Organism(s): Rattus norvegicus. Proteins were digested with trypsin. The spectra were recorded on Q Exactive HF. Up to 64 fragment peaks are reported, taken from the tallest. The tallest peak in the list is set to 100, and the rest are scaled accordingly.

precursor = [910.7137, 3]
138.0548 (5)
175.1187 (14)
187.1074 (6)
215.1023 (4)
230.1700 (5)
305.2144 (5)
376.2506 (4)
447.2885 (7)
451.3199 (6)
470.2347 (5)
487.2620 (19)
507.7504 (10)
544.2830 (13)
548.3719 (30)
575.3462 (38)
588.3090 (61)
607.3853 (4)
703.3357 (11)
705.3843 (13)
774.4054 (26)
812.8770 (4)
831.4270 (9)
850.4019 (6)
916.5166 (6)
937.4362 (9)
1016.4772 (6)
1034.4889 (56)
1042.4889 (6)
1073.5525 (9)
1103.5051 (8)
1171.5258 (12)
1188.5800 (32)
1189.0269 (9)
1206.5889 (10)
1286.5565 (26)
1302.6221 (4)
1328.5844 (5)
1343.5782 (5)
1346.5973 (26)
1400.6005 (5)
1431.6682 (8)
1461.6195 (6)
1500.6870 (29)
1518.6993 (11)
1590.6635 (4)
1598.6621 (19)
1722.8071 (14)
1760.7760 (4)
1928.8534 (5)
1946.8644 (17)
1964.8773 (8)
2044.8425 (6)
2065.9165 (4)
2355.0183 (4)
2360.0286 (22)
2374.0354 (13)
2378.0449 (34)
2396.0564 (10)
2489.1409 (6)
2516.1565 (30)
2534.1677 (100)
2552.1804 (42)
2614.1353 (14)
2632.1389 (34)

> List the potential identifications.
(tmtpro)-ERDS(ph)GLEDGGES(ph)PSFDTPSQR - secure, 99%

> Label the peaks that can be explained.
m/z 175.12: y1
m/z 305.21: intact tag
m/z 470.23: y4-NH3
m/z 487.26: y4
m/z 588.31: y5
m/z 703.34: y6
m/z 705.38: b3
m/z 774.41: b4-H3PO4
m/z 831.43: b5-H3PO4
m/z 850.40: y7
m/z 937.44: y8
m/z 1016.48: y9-H2O
m/z 1034.49: y9
m/z 1042.49: b6
m/z 1073.55: b7-H3PO4
m/z 1103.51: y10-H3PO4
m/z 1171.53: b7
m/z 1188.58: b8-H3PO4
m/z 1286.56: b8
m/z 1302.62: b10-H3PO4
m/z 1343.58: b9
m/z 1346.60: y13-H3PO4
m/z 1400.60: b10
m/z 1431.67: b11-H3PO4
m/z 1461.62: y14-H3PO4
m/z 1590.66: y15-H3PO4
m/z 1598.66: b12-H3PO4
m/z 1760.78: y17-H3PO4
m/z 2044.84: b16-H3PO4